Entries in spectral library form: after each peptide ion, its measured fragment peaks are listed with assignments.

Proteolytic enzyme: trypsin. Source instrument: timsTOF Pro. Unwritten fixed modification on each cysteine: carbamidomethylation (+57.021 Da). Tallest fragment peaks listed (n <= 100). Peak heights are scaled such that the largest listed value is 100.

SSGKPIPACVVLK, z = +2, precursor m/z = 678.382
242.182	4	y2-H2O
260.194	4	y2
274.896	4	?
302.221	5	?
324.163	5	?
343.175	6	?
357.200	4	?
357.330	4	?
358.151	3	?
359.258	10	y3
360.182	12	b4
377.192	5	?
393.142	4	?
424.223	3	?
427.175	3	?
428.191	7	PACV internal
433.708	7	?
447.196	3	?
453.751	4	?
458.237	4	?
460.202	5	?
474.141	3	?
474.753	4	?
487.182	5	?
499.263	9	b10++
513.245	4	?
513.274	5	?
527.261	17	PACVV internal
529.262	5	?
532.261	4	?
533.233	4	?
541.304	4	?
542.314	4	?
547.240	5	?
548.786	4	b11++
552.304	6	b6-H2O
554.586	4	?
556.221	3	?
560.273	4	?
563.335	4	?
565.750	5	?
570.320	24	b6
574.766	3	?
591.853	12	?
592.788	3	?
601.335	3	y5-NH3
613.302	3	?
613.345	4	?
615.702	4	?
619.357	4	?
621.327	7	?
622.290	4	?
625.214	3	?
635.871	4	?
638.329	8	PIPACV internal
639.821	5	?
640.339	6	PACVVL internal
642.333	3	?
651.865	4	?
657.323	13	?
657.828	15	?
660.909	4	?
661.363	10	?
669.301	4	?
669.322	9	?
669.792	3	?
670.317	4	?
672.346	4	?
673.401	3	?
695.430	4	?
719.191	3	?
737.391	12	?
738.410	6	b8
740.388	4	?
743.367	4	?
769.396	4	?
774.897	3	?
786.443	59	y7
808.427	4	?
818.413	4	?
871.192	4	?
898.429	4	b9
899.442	9	?
899.527	4	y8
937.466	5	?
943.517	3	?
968.542	4	?
979.480	4	b10-H2O
996.581	100	y9
996.734	3	?
997.522	5	b10
998.870	4	?
1015.566	3	?
1037.563	4	?
1096.574	6	b11
1100.445	4	?
1110.543	4	?
1120.405	3	?
1210.653	3	?
1210.670	6	?
Estimated confidence: 0.99